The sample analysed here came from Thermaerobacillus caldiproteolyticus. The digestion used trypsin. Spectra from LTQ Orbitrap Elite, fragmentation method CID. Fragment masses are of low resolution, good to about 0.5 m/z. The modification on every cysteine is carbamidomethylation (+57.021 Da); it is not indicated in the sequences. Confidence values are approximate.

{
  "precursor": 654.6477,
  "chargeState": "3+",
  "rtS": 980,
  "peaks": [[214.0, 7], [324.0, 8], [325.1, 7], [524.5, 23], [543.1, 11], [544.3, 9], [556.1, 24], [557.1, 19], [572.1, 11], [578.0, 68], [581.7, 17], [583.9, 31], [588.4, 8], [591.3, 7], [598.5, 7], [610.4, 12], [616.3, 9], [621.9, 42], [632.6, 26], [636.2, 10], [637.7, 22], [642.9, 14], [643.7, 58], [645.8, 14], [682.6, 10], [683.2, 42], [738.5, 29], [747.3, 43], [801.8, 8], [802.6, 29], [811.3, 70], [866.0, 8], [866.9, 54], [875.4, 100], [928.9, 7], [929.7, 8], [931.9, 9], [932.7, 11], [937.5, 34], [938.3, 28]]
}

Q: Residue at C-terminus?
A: R, arginine.

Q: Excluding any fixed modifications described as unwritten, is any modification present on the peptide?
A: None.

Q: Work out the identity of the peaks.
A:
524.5,y9++
581.7,y10++
632.6,y11++
683.2,y12++
747.3,y13++
811.3,y14++
583.9,y15+++
931.9,y16++
214.0,b2
598.5,b5
866.0,y15-H2O++
324.0,b3-H2O
621.9,y16+++ or b11-H2O++

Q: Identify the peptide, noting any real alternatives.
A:
#1 VNQQQTTDETDREGGKR (almost certain, 99%)

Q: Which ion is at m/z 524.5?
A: m/z 524.5 is due to y9++, that is, the last 9 residues (ETDREGGKR), charge 2+.

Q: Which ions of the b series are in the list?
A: b2 and b5.